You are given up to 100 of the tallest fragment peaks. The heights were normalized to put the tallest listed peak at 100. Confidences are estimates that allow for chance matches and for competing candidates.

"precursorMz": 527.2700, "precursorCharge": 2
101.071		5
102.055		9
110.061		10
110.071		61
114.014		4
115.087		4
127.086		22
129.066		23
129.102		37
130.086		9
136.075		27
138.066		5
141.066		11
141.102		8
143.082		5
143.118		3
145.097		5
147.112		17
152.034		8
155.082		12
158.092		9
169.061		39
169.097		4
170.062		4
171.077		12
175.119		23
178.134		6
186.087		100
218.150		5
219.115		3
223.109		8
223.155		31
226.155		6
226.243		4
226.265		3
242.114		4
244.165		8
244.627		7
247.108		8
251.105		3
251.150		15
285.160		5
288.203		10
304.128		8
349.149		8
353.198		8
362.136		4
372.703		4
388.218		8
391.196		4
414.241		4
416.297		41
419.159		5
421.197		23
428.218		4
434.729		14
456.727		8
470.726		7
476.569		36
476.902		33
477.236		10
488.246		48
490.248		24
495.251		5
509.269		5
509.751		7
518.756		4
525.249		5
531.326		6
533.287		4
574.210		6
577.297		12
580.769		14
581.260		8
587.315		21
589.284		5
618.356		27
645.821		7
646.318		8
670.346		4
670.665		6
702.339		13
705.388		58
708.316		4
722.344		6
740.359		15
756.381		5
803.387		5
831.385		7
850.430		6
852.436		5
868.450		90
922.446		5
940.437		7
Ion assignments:
y1 +K 147.112
y3 +LR 416.297
y4 +D 531.326
y5 +S 618.356
y6 +S 705.388
y6^2+ 353.198
y7 +Y 868.450
y7^2+ 434.729
b2 +GQ 186.087
b3 +Y 349.149
y1-H2O 129.102
y1-NH3 130.086
y8-NH3^2+ 490.248
b2-NH3 169.061
b4-NH3 419.159
a2 158.092
prec-NH3^2+ 518.756
imm. Q 101.071
imm. Y 136.075
b2-NH3 iso1 170.062
Best candidate: GQYSSDLRK [very high]
Formula: C44H72N14O16 | Monoisotopic mass: 1052.5251 Da | Precursor error: +0.4 ppm | Intensity explained: 41% | Backbone bonds with an ion: 6 of 8 | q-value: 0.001 | Protein match: Complement C3 (C3, Q2UVX4) | Residues: 682-690

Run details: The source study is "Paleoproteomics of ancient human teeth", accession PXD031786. Taxon: Homo sapiens. The sample: material: ancient tooth. Digested with trypsin. Spectrometer: Orbitrap Exploris 480.